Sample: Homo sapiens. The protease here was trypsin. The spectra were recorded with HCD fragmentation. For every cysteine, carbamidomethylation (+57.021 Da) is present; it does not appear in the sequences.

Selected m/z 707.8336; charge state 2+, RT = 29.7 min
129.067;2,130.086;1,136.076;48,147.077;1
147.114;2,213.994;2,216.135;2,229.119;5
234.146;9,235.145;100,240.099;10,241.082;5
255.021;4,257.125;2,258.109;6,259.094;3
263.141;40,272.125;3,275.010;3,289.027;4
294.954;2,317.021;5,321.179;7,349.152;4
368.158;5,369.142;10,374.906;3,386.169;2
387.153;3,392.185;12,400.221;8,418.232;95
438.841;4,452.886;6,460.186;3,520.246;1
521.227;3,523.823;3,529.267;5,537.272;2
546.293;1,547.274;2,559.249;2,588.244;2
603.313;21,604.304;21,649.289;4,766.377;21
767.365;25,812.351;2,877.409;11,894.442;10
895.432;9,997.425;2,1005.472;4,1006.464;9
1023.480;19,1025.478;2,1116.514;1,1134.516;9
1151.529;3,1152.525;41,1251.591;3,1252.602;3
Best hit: YVEQ[+0.9840]QYGQPSSK - 50%; else YVEQQ[+0.9840]YGQPSSK - 45%
Source protein: Solute carrier organic anion transporter family member 1B1 (SLCO1B1, Q9Y6L6)
Fragment matches, assuming the first:
130.086 y1-NH3
136.076 immonium Y
147.114 y1
216.135 y2-H2O
229.119 internal-VE
234.146 y2
235.145 a2
241.082 internal-EQ[+0.9840]-H2O
258.109 internal-Q[+0.9840]Q
259.094 internal-EQ[+0.9840]
263.141 b2
272.125 internal-PSS
321.179 y3
349.152 internal-QYG
369.142 internal-EQ[+0.9840]Q-H2O
387.153 internal-EQ[+0.9840]Q
392.185 b3
400.221 y4-H2O
418.232 y4
521.227 b4
529.267 y5-NH3
546.293 y5
603.313 y6
649.289 b5
766.377 y7
812.351 b6
877.409 y8-NH3
894.442 y8
997.425 b8
1005.472 y9-H2O
1023.480 y9
1134.516 y10-H2O
1152.525 y10
1251.591 y11
1252.602 y11 iso1